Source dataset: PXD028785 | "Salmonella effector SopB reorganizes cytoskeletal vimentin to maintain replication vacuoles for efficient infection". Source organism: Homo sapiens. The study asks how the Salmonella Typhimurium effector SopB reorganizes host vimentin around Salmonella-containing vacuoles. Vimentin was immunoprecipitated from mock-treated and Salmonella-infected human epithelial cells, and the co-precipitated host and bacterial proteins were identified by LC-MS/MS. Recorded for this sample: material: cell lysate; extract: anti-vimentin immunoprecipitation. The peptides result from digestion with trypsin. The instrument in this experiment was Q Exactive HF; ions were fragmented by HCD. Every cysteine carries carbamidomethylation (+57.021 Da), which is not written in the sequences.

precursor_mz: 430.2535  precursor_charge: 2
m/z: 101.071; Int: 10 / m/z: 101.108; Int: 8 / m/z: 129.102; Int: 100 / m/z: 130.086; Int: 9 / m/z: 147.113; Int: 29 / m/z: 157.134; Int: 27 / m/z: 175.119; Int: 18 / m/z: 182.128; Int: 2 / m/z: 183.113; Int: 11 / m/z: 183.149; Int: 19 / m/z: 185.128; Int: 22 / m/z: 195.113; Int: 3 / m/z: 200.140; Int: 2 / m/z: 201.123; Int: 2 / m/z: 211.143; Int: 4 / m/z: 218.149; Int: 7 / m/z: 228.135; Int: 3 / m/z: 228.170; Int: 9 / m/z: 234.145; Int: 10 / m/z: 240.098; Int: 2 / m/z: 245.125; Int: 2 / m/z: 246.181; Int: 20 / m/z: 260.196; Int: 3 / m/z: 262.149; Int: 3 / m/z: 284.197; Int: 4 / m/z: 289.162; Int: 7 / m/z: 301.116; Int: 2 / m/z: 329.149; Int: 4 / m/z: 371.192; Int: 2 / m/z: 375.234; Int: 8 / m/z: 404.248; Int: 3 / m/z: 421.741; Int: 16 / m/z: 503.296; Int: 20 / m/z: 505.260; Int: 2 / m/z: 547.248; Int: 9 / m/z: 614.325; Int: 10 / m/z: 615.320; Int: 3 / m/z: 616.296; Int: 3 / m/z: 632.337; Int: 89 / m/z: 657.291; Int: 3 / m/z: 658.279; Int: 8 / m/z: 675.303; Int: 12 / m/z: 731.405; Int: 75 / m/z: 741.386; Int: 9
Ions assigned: 175.12 is y1; 262.15 is y2; 375.23 is y3; 503.30 is y4; 632.34 is y5; 731.41 is y6; 228.17 is b2; 245.13 is y2-NH3; 614.33 is y5-H2O; 615.32 is y5-NH3; 211.14 is b2-NH3; 101.11 is a1; 421.74 is p-NH3 2+; 183.11 is LS-H2O internal; 201.12 is LS internal; 371.19 is EQL internal; 101.07 is imm Q
Assignment: KVEQLSR, 0.99
Modifications: none
Precursor mass error: +0.2 ppm
Explained intensity: 47%
Cleavages seen: 6 of 6
Protein: CCAAT/enhancer-binding protein beta (CEBPB, P17676)
Location: 316-322
Protein's organism: Homo sapiens
Precursor neutral mass: 858.492 Da
Order not fixed by the main ion series: none